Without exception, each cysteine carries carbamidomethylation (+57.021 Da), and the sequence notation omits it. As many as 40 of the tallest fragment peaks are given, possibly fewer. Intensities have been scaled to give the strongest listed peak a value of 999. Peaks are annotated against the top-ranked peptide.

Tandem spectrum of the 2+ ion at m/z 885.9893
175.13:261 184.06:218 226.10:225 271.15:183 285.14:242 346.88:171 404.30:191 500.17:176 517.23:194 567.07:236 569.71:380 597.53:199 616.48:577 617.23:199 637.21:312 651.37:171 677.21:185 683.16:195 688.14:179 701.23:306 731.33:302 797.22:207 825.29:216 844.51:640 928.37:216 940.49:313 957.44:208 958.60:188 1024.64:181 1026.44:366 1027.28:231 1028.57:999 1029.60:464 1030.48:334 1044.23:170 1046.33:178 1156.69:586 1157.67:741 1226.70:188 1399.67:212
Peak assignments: 175.13 -> y(1) +R; 404.30 -> y(3) +TK; 517.23 -> y(4) +L; 616.48 -> y(5) +V; 731.33 -> y(6) +D; 844.51 -> y(7) +I; 957.44 -> y(8) +I; 1028.57 -> y(9) +A; 1156.69 -> y(10) +Q; 1399.67 -> y(12) +NE; 271.15 -> b(3) +[Carbamyl]-GIG; 285.14 -> y(2)-H2O; 500.17 -> y(4)-NH3; 797.22 -> b(8)-NH3; 1029.60 -> y(9) isotope
Best hit: [Carbamyl]-GIGTNEQAIIDVLTKR
ID confidence: 75%
Not ruled out: anything else (25%)

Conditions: Enzyme: trypsin. Precursor fragmentation: HCD. Fragment masses are of low resolution, good to about 0.5 m/z.